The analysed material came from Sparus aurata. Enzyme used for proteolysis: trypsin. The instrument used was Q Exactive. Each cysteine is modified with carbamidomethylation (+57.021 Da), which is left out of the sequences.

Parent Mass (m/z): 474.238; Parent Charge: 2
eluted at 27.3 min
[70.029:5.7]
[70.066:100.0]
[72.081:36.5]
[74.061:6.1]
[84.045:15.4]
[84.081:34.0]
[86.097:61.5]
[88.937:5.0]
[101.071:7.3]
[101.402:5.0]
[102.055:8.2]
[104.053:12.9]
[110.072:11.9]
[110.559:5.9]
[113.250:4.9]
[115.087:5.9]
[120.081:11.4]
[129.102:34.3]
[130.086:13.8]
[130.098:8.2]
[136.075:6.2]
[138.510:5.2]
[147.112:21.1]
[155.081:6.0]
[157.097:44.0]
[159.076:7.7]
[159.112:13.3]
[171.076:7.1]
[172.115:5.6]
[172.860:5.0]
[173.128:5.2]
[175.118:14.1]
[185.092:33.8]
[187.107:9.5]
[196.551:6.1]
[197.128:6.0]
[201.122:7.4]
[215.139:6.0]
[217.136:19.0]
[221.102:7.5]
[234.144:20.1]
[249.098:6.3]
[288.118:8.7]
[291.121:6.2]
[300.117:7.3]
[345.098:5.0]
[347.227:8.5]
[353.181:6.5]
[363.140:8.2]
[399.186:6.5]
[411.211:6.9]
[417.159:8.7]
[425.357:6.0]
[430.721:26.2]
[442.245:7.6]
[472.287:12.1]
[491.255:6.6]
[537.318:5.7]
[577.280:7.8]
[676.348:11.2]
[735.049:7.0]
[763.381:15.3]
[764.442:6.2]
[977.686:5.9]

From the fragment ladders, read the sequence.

The precursor m/z of 474.238 at charge 2+ translates to a neutral mass of 946.461 Da.

y series, read from the C-terminus, beginning at water plus a proton (19.018):
y1 147.112: +128.094 = K
y2 234.144: +87.032 = S
y3 347.227: +113.083 = L/I
y5 577.280: +230.053 = a mass that would fit D + D
y6 676.348: +99.068 = V
y7 763.381: +87.033 = S
Delta (MH+ - last y): 184.09 = a gap (could be P + S, in either order)

Partial sequence: [gap 184.09]SV[gap 230.053]LSK. Each L may be isoleucine.

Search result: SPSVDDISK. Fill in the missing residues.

- SP: calculated 184.085, observed 184.09
- DD: calculated 230.054, observed 230.053
Its calculated mass is 946.461 Da, and the precursor gives 946.461.

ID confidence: 0.99
Peak labels: imm P (70.066); imm L/I (86.097); a2 (157.097); imm V (72.081); y1-H2O (129.102); imm K-NH3 (84.081); b2 (185.092); y8^2+ (430.721); y1 (147.112); y2 (234.144); y7 (763.381); y1-NH3 (130.086); int(SV-CO) (159.112); y6 (676.348); int(SV) (187.107); int(SVDD) (417.159); y3 (347.227); y5 (577.280); int(IS) (201.122); b4-H2O (353.181); int(PSVD) (399.186); int(IS-CO) (173.128)